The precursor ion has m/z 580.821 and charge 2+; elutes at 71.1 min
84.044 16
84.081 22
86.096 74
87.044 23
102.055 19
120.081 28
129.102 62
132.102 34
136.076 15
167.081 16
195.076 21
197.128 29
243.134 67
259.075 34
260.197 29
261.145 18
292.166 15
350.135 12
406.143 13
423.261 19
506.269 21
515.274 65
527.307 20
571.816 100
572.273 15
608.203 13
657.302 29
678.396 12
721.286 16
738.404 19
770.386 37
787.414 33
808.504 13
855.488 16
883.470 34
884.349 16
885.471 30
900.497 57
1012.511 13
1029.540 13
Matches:
- QLM(+15.99)RELLEL, 0.90
Modified residues: oxidation on M3; Theoretical neutral mass: 1159.6271 Da; Explained intensity: 57%; Bonds covered: 3 of 8; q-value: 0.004; Source protein: MMS19 nucleotide excision repair protein homolog (MMS19, Q96T76)
Annotation: 132.102 is y1, 261.145 is y2, 787.414 is b6, 900.497 is b7, 1029.540 is b8, 515.274 is b8^2, 243.134 is y2-H2O, 855.488 is y7-CH4SO, 657.302 is b5-NH3, 770.386 is b6-NH3, 883.470 is b7-NH3, 1012.511 is b8-NH3, 506.269 is b8-H2O^2, 571.816 is p-H2O^2, 84.044 is Imm-E-H2O, 86.096 is Imm-L/I, 102.055 is Imm-E

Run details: Material from Homo sapiens was analysed. Sample details: run type: fraction series; strain: SK-N-MC expressing HLA-A*02:01; material: cells; health: Ewing sarcoma; treatment: interferon gamma; dose: 100 IU/mL; time: 24 h; extract: HLA class I peptides (bb7.2 immunoprecipitation); fraction: 7. Undigested sample; no protease applied. Recorded with HCD fragmentation (instrument: Orbitrap Fusion).